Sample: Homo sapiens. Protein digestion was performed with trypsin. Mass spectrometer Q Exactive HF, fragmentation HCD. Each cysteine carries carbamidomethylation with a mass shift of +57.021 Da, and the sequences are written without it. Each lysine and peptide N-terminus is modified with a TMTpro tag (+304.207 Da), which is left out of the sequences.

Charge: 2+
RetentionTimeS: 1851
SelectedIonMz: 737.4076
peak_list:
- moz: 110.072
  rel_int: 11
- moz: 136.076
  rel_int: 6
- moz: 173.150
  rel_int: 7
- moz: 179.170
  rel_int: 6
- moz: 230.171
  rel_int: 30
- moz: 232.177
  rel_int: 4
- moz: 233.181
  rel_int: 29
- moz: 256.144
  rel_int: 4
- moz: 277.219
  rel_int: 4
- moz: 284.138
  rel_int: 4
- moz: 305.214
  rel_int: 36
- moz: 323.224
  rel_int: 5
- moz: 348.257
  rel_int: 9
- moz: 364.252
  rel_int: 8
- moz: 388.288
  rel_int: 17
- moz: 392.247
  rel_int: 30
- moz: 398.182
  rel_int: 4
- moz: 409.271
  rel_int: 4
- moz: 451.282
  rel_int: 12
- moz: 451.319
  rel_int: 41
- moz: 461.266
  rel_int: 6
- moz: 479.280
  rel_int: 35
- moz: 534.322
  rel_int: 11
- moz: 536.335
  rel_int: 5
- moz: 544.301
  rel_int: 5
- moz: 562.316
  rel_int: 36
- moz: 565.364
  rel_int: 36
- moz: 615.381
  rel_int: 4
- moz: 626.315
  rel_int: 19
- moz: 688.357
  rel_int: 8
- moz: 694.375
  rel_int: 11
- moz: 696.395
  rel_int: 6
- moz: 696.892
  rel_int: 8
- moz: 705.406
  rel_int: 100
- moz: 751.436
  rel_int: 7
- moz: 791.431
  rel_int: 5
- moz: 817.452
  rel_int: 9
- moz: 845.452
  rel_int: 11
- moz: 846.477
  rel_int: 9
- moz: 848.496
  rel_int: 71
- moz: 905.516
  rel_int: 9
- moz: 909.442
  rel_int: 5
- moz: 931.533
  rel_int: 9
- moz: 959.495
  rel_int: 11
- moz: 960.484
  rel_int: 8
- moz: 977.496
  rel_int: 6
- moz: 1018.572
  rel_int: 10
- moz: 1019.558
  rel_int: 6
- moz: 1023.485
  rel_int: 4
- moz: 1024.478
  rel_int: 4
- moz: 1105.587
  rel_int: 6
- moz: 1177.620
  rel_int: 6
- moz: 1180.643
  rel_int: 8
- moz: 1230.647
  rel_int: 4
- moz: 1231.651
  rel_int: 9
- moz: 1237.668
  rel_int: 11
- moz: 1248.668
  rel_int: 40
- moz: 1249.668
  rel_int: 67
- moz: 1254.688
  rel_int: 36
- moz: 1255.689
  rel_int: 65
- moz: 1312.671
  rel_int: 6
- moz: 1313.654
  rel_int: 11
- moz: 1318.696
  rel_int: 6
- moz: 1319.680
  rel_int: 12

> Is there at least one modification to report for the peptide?
Yes. What should be reported: oxidation on M3.

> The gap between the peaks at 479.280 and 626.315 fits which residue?
They sit 147.035 apart, and that matches methionine (M) with oxidation (residue mass 147.035).

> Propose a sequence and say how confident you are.
1) SSM(+15.99)PWNK	confident

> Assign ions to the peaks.
451.319 = y1, 565.364 = y2, 848.496 = y4, 392.247 = b1, 479.280 = b2, 626.315 = b3, 909.442 = b5, 1023.485 = b6, 931.533 = y5-64, 1018.572 = y6-64, 461.266 = b2-18, 562.316 = b3-64, 845.452 = b5-64, 959.495 = b6-64, 364.252 = a1, 451.282 = a2, 705.406 = prec-64(2+), 398.182 = int(PWN), 305.214 = whole tag

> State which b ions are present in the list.
b1, b2, b3, b5 and b6.

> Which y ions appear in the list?
y1, y2 and y4.

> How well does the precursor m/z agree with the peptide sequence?
The error is +4.3 ppm, given a calculated m/z of 737.4044.

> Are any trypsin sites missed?
No site was missed.